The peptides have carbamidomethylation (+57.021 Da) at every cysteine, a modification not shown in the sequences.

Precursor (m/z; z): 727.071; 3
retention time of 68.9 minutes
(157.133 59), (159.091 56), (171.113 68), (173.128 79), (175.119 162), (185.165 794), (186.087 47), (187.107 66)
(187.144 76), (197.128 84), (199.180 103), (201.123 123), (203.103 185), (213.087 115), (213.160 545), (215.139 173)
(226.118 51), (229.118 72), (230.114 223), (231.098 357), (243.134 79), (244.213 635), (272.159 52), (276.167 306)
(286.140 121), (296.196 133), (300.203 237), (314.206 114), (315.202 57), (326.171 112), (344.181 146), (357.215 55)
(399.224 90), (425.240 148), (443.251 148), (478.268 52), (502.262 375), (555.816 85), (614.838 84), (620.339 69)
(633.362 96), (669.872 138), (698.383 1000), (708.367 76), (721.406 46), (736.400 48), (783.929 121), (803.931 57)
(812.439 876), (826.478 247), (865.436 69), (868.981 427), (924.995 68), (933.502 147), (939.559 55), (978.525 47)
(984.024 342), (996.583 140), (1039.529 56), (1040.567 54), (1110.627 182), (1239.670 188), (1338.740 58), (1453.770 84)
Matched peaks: y1 +R = 175.119, y2 +T = 276.167, y4 +PE = 502.262, y6 +PV = 698.383, y7 +K = 826.478, y8 +L = 939.559, y9 +G = 996.583, y10 +N = 1110.627, y10 2+ = 555.816, y11 +E = 1239.670, y11 2+ = 620.339, y12 +V = 1338.740, y12 2+ = 669.872, y13 +D = 1453.770, y14 2+ +L = 783.929, y15 2+ +G = 812.439, y16 2+ +I = 868.981, y17 2+ +E = 933.502, y18 2+ +T = 984.024, y19 2+ +L = 1040.567, b2 +VL = 213.160, b3 +T = 314.206, b4 +E = 443.251, y15-NH3 2+ = 803.931, y17-NH3 2+ = 924.995, b3-H2O = 296.196, b4-H2O = 425.240, a2 = 185.165, int(IG) = 171.113, int(LT-CO) = 187.144, int(PV) = 197.128, int(LD-CO) = 201.123, int(TE-CO) = 203.103, int(TE-H2O) = 213.087, int(LT) = 215.139, int(LD) = 229.118, int(TE) = 231.098, int(EI) = 243.134, int(GLD) = 286.140, int(VPE) = 326.171, int(LTE) = 344.181, int(IGLD) = 399.224
Best candidate: VLTEIGLDVENGLKPVPETR - 0.99
Mods: none; Formula: C96H163N25O32; Calculated mass: 2178.1896 Da; Share of listed intensity explained: 79%; Species: Entamoeba histolytica; Neutral mass: 2178.191 Da; Order not shown by the fragments: P15-V16, P17-E18

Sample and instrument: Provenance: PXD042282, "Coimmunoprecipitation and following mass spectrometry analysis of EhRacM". Source species: Entamoeba histolytica HM-1:IMSS. Conditions of this sample: strain: HM-1:IMSS; material: trophozoites; genotype: empty vector (pEhEx-HA mock); treatment: DSP crosslinking; medium: BIS medium; extract: anti-HA co-immunoprecipitation eluate. Digestion protease: trypsin. Mass spectrometer used: Orbitrap Fusion Lumos.